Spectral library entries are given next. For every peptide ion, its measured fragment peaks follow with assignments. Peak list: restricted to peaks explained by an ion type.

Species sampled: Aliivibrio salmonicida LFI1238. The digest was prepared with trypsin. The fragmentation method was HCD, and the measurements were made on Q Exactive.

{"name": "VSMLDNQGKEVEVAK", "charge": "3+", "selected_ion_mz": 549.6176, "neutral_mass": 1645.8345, "mz": [129.10,130.09,147.11,159.11,169.10,187.11,200.14,201.12,218.15,300.14,317.22,446.26,545.33,608.81,665.35,674.37,730.87,765.38,774.39,859.49,987.55,1101.59,1199.60,1216.62], "intensity": [1.00,0.48,0.65,0.86,0.07,0.55,0.16,0.20,0.76,0.14,0.32,0.20,0.14,0.34,0.58,0.26,0.30,0.07,0.47,0.34,0.07,0.10,0.08,0.15], "label": ["y1-H2O","y1-NH3","y1","y3++","b2-H2O","b2","y2-H2O","y2-NH3","y2","b3-H2O","y3","y4","y5","y11++","y12++","y6","y13++","y14-H2O++","y14++","y8","y9","y10","y11-NH3","y11"]}
Confidence: 99%

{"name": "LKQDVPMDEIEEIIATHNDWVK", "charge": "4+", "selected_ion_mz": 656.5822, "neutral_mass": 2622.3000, "mz": [242.19,246.18,332.20,341.20,343.16,344.13,354.16,358.16,367.14,370.24,372.18,376.12,399.70,432.26,450.22,468.18,471.26,473.17,485.27,485.74,487.20,542.28,547.29,556.35,567.31,584.34,586.25,598.83,654.34,661.33,663.34,680.66,718.86,727.87,798.39,899.44,906.45,906.95,927.46,952.47,970.47,1056.50,1083.56,1196.64,1325.69,1454.73], "intensity": [0.21,0.21,0.14,0.19,0.40,0.78,0.28,0.14,0.13,0.12,0.53,0.13,0.13,0.24,0.15,0.11,0.33,0.55,0.27,0.29,0.09,0.31,0.12,0.15,0.15,0.82,0.17,0.17,0.10,0.28,0.22,0.08,0.17,0.39,0.45,0.58,0.08,0.12,0.13,0.10,1.00,0.40,0.68,0.19,0.13,0.10], "label": ["b2","y2","b6-H2O++","b6++","int. QDV","int. PMD","int. EIE-H2O","int. DEI","int. HND","b3","int. EIE","int. MDE","y6++","y3","y7++","int. THND","int. KQDV","int. PMDE","b4","y8++","int. DEIE","y9++","y4","a5","b5-NH3","b5","int. PMDEI","y10++","y11-H2O++","y5","y11++","y17+++","y12-H2O++","y12++","y6","y7","y15++","y15++ isotope","b8","y8-H2O","y8","b9","y9","y10","y11","y12"]}
Confidence: 99%

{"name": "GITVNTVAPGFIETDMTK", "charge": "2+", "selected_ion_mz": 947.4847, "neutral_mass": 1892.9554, "mz": [143.12,147.11,155.08,171.11,173.13,183.11,198.09,201.12,214.12,216.10,217.08,248.16,254.15,272.16,297.16,302.15,315.17,343.23,353.22,371.23,379.20,386.20,415.23,416.21,467.26,494.23,544.28,568.31,586.32,595.28,645.33,667.38,668.37,706.31,724.32,738.41,837.40,984.47,1041.49,1120.54,1138.54,1191.57,1209.58,1308.65,1409.70,1506.72,1523.74], "intensity": [0.23,0.04,0.08,0.20,0.19,0.08,0.12,0.17,0.06,0.17,0.05,0.08,0.68,0.45,0.22,0.17,0.23,0.04,0.26,0.08,0.10,0.07,0.09,0.05,0.06,0.08,0.11,0.10,0.04,0.23,0.04,0.05,0.04,0.04,0.19,0.04,0.10,0.05,0.12,0.11,1.00,0.08,0.57,0.16,0.08,0.06,0.12], "label": ["a2","y1","int. PG","b2","int. TV-CO","int. TV-H2O","int. NT-H2O","int. TV","int. VN","int. NT","int. TD","y2","b3-H2O","b3","int. TVN-H2O","int. PGF","int. TVN","a4","b4-H2O","b4","y3","int. NTVA","int. PGFI","int. TVNT","b5-H2O","y4","int. PGFIE","b6-H2O","b6","y5","int. PGFIET","b7-H2O","b7-NH3","y6-H2O","y6","b8-H2O","y7","y8","y9","y10-H2O","y10","y11-H2O","y11","y12","y13","y14-NH3","y14"]}
Confidence: 99%

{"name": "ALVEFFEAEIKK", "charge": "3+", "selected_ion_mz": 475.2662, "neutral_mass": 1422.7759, "mz": [102.06,120.08,129.10,130.09,147.11,157.13,173.09,183.08,185.13,185.16,201.09,201.12,213.16,229.12,242.19,243.13,249.12,257.20,259.11,267.15,275.21,277.12,284.20,294.69,295.14,312.12,314.17,330.13,342.20,348.15,350.21,376.19,388.29,406.18,413.24,424.19,432.74,443.21,477.20,495.22,499.32,506.28,506.78,517.33,561.79,570.80,571.30,588.37,620.33,620.84,699.40,717.41,864.48,1011.55,1140.59], "intensity": [0.15,0.80,0.31,0.09,0.14,1.00,0.01,0.01,0.36,0.12,0.05,0.41,0.05,0.38,0.07,0.01,0.17,0.04,0.03,0.13,0.12,0.14,0.03,0.01,0.05,0.01,0.02,0.06,0.01,0.05,0.01,0.04,0.08,0.02,0.01,0.03,0.04,0.01,0.04,0.01,0.02,0.05,0.05,0.04,0.06,0.03,0.03,0.11,0.02,0.02,0.04,0.16,0.15,0.12,0.03], "label": ["E immonium","F immonium","y1-H2O","y1-NH3","y1","a2","int. EA-CO","int. EA-H2O","b2","int. LV-CO","int. EA","int. VE-CO","int. LV","int. VE","int. IK","int. EI","int. EF-CO","y2-H2O","int. EF-H2O","int. FF-CO","y2","int. EF","b3","y5++","int. FF","int. EAE-H2O","int. AEI","int. EAE","int. LVE","int. FEA","y6-H2O++","int. VEF","y3","int. EFF-H2O","b4","int. EFF","y7++","int. EAEI","int. FEAE","int. FFEA","y4-H2O","y8++","y8++ isotope","y4","y9-H2O++","y9++","y9++ isotope","y5","y10++","y10++ isotope","y6-H2O","y6","y7","y8","y9"]}
Confidence: 99%

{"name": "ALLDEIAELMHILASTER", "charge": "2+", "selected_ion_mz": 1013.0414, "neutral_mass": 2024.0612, "mz": [157.13,175.12,185.13,199.18,201.09,201.12,215.14,217.08,227.18,229.12,243.13,245.08,269.11,296.16,298.21,304.16,314.17,340.15,342.20,358.16,382.19,395.23,405.21,413.24,427.26,429.20,471.25,492.24,514.29,524.27,542.28,563.28,627.37,637.36,655.37,676.36,685.86,726.40,789.45,797.91,806.92,855.44,864.43,909.48,920.98,926.50,968.53,1004.03,1057.55,1170.63,1236.63,1281.66,1299.67,1349.71,1352.70,1353.70,1370.71,1462.80,1483.79,1612.83,1727.86,1840.95], "intensity": [0.30,0.22,0.44,0.04,0.07,0.08,0.06,0.03,0.04,0.19,0.06,0.18,0.03,0.06,0.14,0.04,0.13,0.03,0.09,0.36,0.06,0.04,0.08,0.19,0.04,0.34,0.11,0.23,0.12,0.10,0.34,0.30,0.04,0.04,0.10,0.48,0.09,0.08,0.35,0.03,0.07,0.14,0.06,0.03,0.08,0.69,0.09,0.03,0.65,0.51,0.11,0.04,0.48,0.09,0.04,0.05,1.00,0.05,0.25,0.10,0.16,0.04], "label": ["a2","y1","b2","int. LL-CO","int. AE","int. LD-CO","int. EI-CO","int. DE-CO","int. LL","int. LD","int. EI","int. DE","int. MH","int. EIA-H2O","b3","y2","int. EIA","int. LDE-H2O","int. LLD","int. LDE","int. LMH","b4-H2O","y3","b4","int. IAEL","int. DEIA","int. LLDE","y4","a5","b5-H2O","b5","y5","a6","b6-H2O","b6","y6","y12++","b7","y7","y14-H2O++","y14++","b8","y15++","y8-NH3","y16++","y8","b9","parent-H2O++","y9","y10","b11","y11-H2O","y11","b12","y12-H2O","y12-H2O isotope","y12","b13","y13","y14","y15","y16"]}
Confidence: 99%

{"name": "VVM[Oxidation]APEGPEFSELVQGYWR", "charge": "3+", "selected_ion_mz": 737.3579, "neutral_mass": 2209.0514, "mz": [155.08,158.09,159.09,169.10,171.15,175.12,185.16,186.09,187.07,189.09,191.08,199.07,199.11,199.14,200.14,207.11,213.16,215.14,217.08,217.10,219.08,227.10,228.13,235.11,243.13,247.11,282.18,284.12,285.16,298.14,318.15,330.17,344.17,346.18,349.15,361.20,374.17,417.22,445.18,510.22,524.26,581.28,643.31,657.29,692.31,700.33,709.34,808.41,921.49,926.43,1050.54,1073.50,1137.57,1142.52,1271.56,1284.64,1289.57], "intensity": [0.08,0.08,0.22,0.05,0.22,0.49,0.16,0.07,0.06,0.05,0.10,0.20,0.12,0.18,0.09,0.12,0.09,0.11,0.19,0.12,0.11,0.35,0.16,0.09,0.10,0.06,0.05,0.29,0.06,0.05,0.10,0.10,0.23,0.48,0.05,0.29,0.07,0.31,0.06,0.28,0.16,1.00,0.09,0.10,0.22,0.21,0.99,0.90,0.46,0.29,0.22,0.10,0.25,0.06,0.06,0.10,0.11], "label": ["int. GP","y1-NH3","W immonium","int. AP","a2","y1","int. LV-CO","int. QG","int. EG","int. SE-CO","int. M[Oxidation]A-CO","int. SE-H2O","int. PE-CO","b2","int. VQ-CO","int. FS-CO","int. LV","int. EL-CO","int. SE","int. FS-H2O","int. M[Oxidation]A","int. PE","int. VQ","int. FS","int. EL","int. VM[Oxidation]","b3-CH4SO","int. PEG","int. VQG","int. APE","int. VM[Oxidation]A","int. SEL","y2-NH3","b3","int. QGY","y2","int. PEF","b4","int. M[Oxidation]APE","int. PEGPE","y3","y4","b6","int. PEGPEF","y5-NH3","b7","y5","y6","y7","b9","y8","b10","y9","b11-H2O","b12-H2O","y10","b12"]}
Confidence: 99%